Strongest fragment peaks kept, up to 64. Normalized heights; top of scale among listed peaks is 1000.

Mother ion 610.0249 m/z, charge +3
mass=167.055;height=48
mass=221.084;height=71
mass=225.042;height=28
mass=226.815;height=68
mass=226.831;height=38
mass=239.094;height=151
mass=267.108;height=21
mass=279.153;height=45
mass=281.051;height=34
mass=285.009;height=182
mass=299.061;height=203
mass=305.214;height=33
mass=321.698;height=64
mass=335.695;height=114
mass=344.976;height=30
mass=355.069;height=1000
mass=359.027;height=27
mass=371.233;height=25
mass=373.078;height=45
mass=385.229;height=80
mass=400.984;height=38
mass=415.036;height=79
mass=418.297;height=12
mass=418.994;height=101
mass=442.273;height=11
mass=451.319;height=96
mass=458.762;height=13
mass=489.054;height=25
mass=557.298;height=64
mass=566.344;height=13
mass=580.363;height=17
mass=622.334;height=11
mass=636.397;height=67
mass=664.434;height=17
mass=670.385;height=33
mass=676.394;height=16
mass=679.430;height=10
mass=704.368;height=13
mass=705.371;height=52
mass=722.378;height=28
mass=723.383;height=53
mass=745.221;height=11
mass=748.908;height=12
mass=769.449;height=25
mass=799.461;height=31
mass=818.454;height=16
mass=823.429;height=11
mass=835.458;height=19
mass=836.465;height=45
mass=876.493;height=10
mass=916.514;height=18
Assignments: 335.695 [b3^2], 451.319 [y1], 385.229 [b4^2], 636.397 [y3], 557.298 [b2], 279.153 [b2^2], 670.385 [b3], 305.214 [intact tag], 799.461 [y4], 769.449 [b4], 916.514 [b5], 458.762 [b5^2], 442.273 [b1]
Possible identities:
  (+304.21)-HDIVFLYGQK(+304.21) (very high, 99%)
PTMs: a TMTpro tag on the N-terminus and a TMTpro tag on K10; Chemical formula: C74[13C]14H136N16[15N]4O21; Intensity explained: 19%; Bonds covered: 8 of 9; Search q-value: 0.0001; Source protein: DNA replication and repair protein RecF (recF, Q6MRR9); Protein positions: 271-280; Observed mass: 1827.053 Da; Order not shown by the fragments: G8-Q9

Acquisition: Species: Bdellovibrio bacteriovorus HD100. Cell pellets boiled in SDS/DTT, SP3 cleanup, trypsin digestion, TMTpro 18-plex labelling with pooled reference, high-pH reversed-phase prefractionation into 9 pools, nano-LC C18 DDA on Orbitrap with HCD. Digestion enzyme: trypsin. MS instrument: Orbitrap Fusion Lumos.